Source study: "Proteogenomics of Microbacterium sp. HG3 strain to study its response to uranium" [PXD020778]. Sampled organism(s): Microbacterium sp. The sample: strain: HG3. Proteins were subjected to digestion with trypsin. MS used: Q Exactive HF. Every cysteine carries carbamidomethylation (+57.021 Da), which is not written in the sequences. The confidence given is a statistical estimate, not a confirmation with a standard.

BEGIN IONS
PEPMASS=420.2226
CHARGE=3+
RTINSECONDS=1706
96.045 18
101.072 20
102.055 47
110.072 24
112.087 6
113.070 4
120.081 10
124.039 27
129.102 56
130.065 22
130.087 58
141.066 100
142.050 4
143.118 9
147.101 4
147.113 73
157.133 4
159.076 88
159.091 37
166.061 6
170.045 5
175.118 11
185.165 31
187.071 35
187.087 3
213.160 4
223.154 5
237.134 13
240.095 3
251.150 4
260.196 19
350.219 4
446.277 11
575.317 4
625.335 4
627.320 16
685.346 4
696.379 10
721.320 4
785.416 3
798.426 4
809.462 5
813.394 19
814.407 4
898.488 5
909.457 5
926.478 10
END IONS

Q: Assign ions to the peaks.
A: 147.113 = y1 +K, 260.196 = y2 +L, 446.277 = y3 +W, 575.317 = y4 +E, 187.071 = b2 +GE, 813.394 = b7, 129.102 = y1-H2O, 130.087 = y1-NH3, 159.076 = a2, 101.072 = imm Q, 102.055 = imm E, 112.087 = imm R-NH3, 159.091 = imm W

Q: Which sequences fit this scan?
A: GEQNRVEWLK
Assignment confidence: secure

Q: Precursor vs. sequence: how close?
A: theoretical_mz=420.2228; error=-0.5 ppm.

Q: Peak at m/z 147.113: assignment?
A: m/z 147.113 is labelled y1, which refers to the last residue (K), charge 1+.